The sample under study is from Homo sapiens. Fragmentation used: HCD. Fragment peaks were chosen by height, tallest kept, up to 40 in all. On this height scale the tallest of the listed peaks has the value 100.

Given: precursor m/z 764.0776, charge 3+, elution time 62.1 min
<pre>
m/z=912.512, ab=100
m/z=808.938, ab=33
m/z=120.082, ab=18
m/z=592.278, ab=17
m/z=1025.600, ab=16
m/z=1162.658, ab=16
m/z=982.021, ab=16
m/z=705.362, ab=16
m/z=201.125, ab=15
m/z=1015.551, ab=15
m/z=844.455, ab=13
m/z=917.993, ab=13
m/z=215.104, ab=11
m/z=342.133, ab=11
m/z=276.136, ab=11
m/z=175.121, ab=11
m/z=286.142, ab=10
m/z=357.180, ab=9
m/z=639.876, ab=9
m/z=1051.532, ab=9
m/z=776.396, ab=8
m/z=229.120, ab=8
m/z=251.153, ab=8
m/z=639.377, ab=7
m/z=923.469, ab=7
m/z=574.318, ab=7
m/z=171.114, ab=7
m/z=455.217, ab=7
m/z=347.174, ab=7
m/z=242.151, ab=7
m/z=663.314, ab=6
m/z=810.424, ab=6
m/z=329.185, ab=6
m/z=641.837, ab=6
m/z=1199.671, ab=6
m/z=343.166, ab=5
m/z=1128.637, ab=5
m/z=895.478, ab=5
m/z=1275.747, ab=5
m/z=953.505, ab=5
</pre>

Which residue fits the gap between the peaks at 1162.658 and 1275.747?
A residue mass of 113.084, that of leucine or isoleucine (L/I), matches the observed gap of 113.089.

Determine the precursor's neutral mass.
By the relation M = (m/z − 1.00728) × 3, M is 2289.211 Da.

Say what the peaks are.
175.121 -> y1, 574.318 -> y4, 912.512 -> y7, 1025.600 -> y8, 1162.658 -> y9, 1275.747 -> y10, 808.938 -> y13²⁺, 844.455 -> y14²⁺, 917.993 -> y15²⁺, 953.505 -> y16²⁺, 982.021 -> y17²⁺, 215.104 -> b2, 895.478 -> y7-NH3, 171.114 -> int(IG), 201.125 -> int(DI-CO), 229.120 -> int(DI), 242.151 -> int(QI), 251.153 -> int(IH), 276.136 -> int(GAF), 286.142 -> int(DIG), 342.133 -> int(PED), 347.174 -> int(GAFA), 357.180 -> int(DIGA), 455.217 -> int(PEDI), 592.278 -> int(PEDIH), 705.362 -> int(PEDIHI), 120.082 -> F immonium

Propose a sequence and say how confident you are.
VDIGAFAPEDIHIPQIYVHR
Conf.: 0.99

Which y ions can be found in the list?
y1, y4, y7, y8, y9, y10, y13, y14, y15, y16 and y17.